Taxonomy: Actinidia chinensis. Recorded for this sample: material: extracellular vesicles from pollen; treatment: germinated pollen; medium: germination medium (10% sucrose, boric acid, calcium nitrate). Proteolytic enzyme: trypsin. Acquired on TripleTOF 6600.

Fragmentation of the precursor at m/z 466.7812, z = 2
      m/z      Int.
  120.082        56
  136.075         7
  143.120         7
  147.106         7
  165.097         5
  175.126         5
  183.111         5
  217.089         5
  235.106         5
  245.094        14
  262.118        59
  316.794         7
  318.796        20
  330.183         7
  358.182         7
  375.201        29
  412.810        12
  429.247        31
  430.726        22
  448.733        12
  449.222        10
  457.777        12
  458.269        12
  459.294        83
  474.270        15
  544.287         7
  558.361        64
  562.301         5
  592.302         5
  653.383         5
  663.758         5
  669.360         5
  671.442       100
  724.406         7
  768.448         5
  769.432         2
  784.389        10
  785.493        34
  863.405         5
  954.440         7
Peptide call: FNLVGALAK 0.98
Modified residues: none
Precursor mass error: -1.3 ppm
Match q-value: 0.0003
Source protein: ADP-ribosylation factor GTPase-activating protein (CEY00_Acc29617, A0A2R6PE33)
Neutral mass: 931.548 Da
Order not fixed by the main ion series: G5-K9
Ion assignments: 120.082: F immonium | 245.094: b2-NH3 | 262.118: b2 | 358.182: b3-NH3 | 375.201: b3 | 457.777: precursor-H2O²⁺ | 458.269: precursor-NH3²⁺ | 459.294: y5 | 474.270: b4 | 558.361: y6 | 671.442: y7 | 768.448: b8-H2O | 769.432: b8-NH3 | 785.493: y8